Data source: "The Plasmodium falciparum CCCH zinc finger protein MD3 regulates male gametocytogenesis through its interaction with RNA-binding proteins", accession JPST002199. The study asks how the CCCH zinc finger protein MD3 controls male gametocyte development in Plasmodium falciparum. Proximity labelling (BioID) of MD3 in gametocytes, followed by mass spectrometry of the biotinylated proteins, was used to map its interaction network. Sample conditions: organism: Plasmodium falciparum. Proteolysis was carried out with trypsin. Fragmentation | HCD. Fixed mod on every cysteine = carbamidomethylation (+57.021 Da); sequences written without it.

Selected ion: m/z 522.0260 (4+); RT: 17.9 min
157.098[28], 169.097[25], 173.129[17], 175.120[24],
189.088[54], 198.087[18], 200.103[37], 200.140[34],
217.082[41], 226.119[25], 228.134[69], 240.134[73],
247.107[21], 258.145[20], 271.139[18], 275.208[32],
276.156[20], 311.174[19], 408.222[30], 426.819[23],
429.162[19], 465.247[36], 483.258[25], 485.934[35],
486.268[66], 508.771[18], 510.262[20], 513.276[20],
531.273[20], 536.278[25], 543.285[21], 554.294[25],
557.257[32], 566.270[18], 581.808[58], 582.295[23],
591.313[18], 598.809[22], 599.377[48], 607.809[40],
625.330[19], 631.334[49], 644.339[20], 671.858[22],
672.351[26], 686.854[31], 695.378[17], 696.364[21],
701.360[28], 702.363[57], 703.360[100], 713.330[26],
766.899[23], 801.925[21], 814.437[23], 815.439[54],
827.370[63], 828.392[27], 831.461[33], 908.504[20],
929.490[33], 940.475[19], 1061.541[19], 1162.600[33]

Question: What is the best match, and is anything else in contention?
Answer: VGSAPAAAAQVTTEKPSEDKK, near certain, 99%

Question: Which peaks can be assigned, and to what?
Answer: 275.208 = y2, 703.360 = y6, 831.461 = y7, 1061.541 = y9, 531.273 = y9^2+, 1162.600 = y10, 581.808 = y10^2+, 631.334 = y11^2+, 695.378 = y12^2+, 801.925 = y15^2+, 157.098 = b2, 483.258 = b6, 554.294 = b7, 625.330 = b8, 696.364 = b9, 814.437 = y7-NH3, 686.854 = y12-NH3^2+, 226.119 = b3-H2O, 465.247 = b6-H2O, 536.278 = b7-H2O, 240.134 = int. APA, 271.139 = int. AAQ, 311.174 = int. APAA, 429.162 = int. PSED, 557.257 = int. PSEDK

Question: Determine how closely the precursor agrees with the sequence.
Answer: By calculation the m/z is 522.0260, which means an error of 0.0 ppm.